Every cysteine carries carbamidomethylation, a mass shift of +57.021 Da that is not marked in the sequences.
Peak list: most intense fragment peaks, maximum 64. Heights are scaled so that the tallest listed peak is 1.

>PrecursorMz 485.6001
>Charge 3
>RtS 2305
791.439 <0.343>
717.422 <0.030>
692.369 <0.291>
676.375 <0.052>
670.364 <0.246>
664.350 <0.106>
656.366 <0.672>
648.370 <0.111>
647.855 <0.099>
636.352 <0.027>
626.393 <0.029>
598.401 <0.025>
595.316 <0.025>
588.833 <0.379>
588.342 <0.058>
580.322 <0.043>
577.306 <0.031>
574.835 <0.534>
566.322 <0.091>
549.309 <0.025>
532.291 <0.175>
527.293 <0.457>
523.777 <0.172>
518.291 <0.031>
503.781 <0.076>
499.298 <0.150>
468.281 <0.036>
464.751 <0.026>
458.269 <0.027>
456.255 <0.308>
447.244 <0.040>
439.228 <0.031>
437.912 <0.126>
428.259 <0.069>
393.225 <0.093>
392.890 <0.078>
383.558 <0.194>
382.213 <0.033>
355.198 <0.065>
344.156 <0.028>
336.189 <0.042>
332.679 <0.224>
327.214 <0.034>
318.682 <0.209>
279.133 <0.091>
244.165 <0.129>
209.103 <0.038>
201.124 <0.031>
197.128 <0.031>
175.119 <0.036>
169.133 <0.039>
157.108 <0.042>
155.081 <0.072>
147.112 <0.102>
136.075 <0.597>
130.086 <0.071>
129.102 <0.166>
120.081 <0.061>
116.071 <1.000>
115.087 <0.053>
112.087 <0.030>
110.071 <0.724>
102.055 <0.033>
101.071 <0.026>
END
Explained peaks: 116.07 (y1), 279.13 (y2), 692.37 (y6), 791.44 (y7), 464.75 (y8++), 327.21 (b3), 456.26 (b4), 527.29 (b5), 664.35 (b6), 332.68 (b6++), 382.21 (b7++), 503.78 (b9++), 532.29 (b10++), 588.83 (b11++), 670.36 (b12++), 120.08 (b2-NH3++), 439.23 (b4-NH3), 523.78 (b10-NH3++), 580.32 (b11-NH3++), 428.26 (a4), 499.30 (a5), 636.35 (a6), 209.10 (int(AH)), 102.06 (immonium E), 110.07 (immonium H), 112.09 (immonium R-NH3), 136.08 (immonium Y)
Possible peptides:
1) RVAEAHVSRGLYP 99%
Mods: none; Theoretical neutral mass: 1453.7790 Da; Error: -0.4 ppm; Bond coverage: 9 of 12; Measured neutral mass: 1453.778 Da; Stretches of unproven order: R1-A3, S8-R9

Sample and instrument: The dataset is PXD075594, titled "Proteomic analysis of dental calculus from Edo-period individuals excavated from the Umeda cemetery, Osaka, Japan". The proteins were cleaved with trypsin. Fragmentation by HCD; spectra measured on Q Exactive Plus.